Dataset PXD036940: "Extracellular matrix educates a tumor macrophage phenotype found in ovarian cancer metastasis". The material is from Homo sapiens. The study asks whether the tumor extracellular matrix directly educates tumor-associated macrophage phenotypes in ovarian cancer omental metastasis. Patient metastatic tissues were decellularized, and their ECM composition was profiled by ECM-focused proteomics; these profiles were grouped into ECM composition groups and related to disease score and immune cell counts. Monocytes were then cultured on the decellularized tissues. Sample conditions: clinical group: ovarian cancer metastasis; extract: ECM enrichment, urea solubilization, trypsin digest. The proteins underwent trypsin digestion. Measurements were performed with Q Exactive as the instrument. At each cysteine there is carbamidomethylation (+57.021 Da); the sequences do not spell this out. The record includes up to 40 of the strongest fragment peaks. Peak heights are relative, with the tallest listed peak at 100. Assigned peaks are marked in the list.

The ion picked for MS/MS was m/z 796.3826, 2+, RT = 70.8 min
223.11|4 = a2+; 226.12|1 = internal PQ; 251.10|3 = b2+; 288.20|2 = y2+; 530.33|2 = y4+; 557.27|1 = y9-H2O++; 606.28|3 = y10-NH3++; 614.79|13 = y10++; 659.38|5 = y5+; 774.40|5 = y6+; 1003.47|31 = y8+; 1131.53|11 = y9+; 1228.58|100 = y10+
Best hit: SYIPQNDDELELR
Reliability: 99%
Alternatives: none
PTMs: none
Elemental formula: C68H106N18O26
Theoretical neutral mass: 1590.7526 Da
Intensity explained: 100%
Cleavages seen: 8 of 12
Species: Homo sapiens
Cleavage: one end was not made by the enzyme
Order taken from the database: S1-Y2, N6-D7, L10-E11, L12-R13